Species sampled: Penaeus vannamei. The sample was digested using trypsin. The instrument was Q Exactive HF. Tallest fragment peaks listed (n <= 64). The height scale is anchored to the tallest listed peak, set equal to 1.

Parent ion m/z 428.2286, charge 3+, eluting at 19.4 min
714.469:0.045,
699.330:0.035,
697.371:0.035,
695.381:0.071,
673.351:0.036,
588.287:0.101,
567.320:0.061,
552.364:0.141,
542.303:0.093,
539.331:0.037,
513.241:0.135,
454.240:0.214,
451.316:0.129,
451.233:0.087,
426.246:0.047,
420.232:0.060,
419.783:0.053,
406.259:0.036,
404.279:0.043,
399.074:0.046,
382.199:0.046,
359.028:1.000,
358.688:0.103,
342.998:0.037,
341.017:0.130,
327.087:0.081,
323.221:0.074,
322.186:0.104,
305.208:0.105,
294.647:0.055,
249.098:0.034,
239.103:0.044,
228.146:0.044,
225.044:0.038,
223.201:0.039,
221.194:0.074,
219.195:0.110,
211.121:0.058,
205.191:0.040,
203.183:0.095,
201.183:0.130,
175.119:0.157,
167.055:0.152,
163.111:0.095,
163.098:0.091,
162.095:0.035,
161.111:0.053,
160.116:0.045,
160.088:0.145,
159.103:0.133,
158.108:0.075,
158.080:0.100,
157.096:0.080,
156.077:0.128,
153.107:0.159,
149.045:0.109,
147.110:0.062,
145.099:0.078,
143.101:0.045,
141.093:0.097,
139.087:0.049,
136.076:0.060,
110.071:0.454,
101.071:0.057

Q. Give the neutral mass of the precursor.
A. 1281.664 Da; that is (m/z − 1.00728) times 3.

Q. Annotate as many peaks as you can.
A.
175.119  y1+
322.186  y2+
451.233  y3+
588.287  y4+
294.647  y4++
228.146  b2+
454.240  b4+
567.320  b5+
695.381  b6+
699.330  y5-NH3+
211.121  b2-NH3+
426.246  a4+
539.331  a5+
101.071  immonium Q
110.071  immonium H

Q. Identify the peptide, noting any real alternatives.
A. ARPEIQHEFR (confidence 99%)

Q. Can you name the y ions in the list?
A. y1, y2, y3 and y4.